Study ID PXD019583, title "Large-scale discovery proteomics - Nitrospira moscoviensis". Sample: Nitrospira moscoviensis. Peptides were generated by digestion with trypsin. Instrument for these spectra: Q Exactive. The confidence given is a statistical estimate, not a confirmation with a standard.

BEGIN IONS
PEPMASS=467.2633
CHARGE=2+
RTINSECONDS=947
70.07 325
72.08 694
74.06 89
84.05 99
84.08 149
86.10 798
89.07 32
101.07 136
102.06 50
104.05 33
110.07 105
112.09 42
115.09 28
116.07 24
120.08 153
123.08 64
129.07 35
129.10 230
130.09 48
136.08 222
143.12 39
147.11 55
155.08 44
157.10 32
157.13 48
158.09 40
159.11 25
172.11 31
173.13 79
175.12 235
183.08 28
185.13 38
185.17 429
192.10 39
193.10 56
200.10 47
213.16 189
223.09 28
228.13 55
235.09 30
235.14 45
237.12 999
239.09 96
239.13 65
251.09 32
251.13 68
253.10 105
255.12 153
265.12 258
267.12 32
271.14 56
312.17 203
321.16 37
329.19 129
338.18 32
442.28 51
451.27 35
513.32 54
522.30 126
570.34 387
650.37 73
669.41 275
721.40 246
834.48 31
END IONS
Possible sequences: {"TYVGALPGR": "99%"}
Modifications: none | Elemental formula: C42H68N12O12 | Theoretical neutral mass: 932.5080 Da | Precursor mass error: +4.4 ppm | Explained intensity: 64% | Bond coverage: 6 of 8 | Protein: Lon protease (lon, A0A0K2GGH6) | Observed mass: 932.512 Da | Order not shown by the fragments: T1-Y2, P7-G8
Marked peaks: 175.12 (y1), 329.19 (y3), 442.28 (y4), 513.32 (y5), 570.34 (y6), 669.41 (y7), 265.12 (b2), 158.09 (y1-NH3), 312.17 (y3-NH3), 74.06 (a1), 237.12 (a2), 101.07 (int(GA-CO)), 129.07 (int(GA)), 129.10 (int(VG-CO)), 155.08 (int(PG)), 157.10 (int(VG)), 157.13 (int(AL-CO)), 185.13 (int(AL)), 228.13 (int(VGA)), 70.07 (immonium P), 72.08 (immonium V), 86.10 (immonium L/I), 112.09 (immonium R-NH3), 136.08 (immonium Y)